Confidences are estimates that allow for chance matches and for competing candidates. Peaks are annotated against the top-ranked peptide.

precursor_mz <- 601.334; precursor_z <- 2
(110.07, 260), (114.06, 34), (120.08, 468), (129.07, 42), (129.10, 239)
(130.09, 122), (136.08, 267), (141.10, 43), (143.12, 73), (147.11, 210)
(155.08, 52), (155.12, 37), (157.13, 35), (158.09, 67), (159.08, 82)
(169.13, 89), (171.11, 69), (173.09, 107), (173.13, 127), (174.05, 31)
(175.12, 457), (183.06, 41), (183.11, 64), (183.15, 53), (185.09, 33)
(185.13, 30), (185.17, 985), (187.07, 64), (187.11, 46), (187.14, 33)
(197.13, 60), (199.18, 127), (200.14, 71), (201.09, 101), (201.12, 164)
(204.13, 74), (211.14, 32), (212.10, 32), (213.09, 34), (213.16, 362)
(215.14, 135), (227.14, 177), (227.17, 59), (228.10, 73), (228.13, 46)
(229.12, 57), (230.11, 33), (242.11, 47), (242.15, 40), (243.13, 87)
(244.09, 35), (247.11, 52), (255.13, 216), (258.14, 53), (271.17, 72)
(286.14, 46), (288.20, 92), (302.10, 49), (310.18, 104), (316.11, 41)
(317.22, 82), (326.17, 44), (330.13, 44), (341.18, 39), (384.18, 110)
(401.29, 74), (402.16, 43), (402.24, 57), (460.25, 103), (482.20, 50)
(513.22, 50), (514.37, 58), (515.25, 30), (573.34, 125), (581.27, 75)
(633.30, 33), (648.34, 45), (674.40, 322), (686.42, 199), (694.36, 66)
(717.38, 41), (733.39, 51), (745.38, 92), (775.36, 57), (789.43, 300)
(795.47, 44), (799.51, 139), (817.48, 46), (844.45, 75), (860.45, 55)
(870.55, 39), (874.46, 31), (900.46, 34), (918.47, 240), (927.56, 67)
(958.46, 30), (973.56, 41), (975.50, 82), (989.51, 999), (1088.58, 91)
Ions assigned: 175.12 (y1+ +R) | 288.20 (y2+ +I) | 401.29 (y3+ +L) | 514.37 (y4+ +I) | 674.40 (y5+ +C[+57.0215]) | 789.43 (y6+ +D) | 918.47 (y7+ +E) | 989.51 (y8+ +A) | 1088.58 (y9+ +V) | 213.16 (b2+ +LV) | 158.09 (y1-NH3+) | 900.46 (y7-H2O+) | 185.17 (a2+) | 316.11 (internal AED)
Candidate sequences:
#1 LVAEDC[+57.0215]ILIR 99%
Formula: C52H92N14O16S; Protein: Chromatin-remodeling ATPase INO80 (LOC118278060, A0A9R0DZ71); Measured neutral mass: 1200.653 Da; Stretches of unproven order: none

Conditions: Species in the dataset: Spodoptera frugiperda and Trichoplusia ni. Conditions of this sample: strain: Sf21; material: cells; extract: tryptic peptides, high pH reversed-phase prefractionated; method: MaxQuant Andromeda peak list, HCD FTMS. The proteins underwent trypsin digestion. Fragment peaks have been charge-reduced to 1+ wherever their charge could be determined.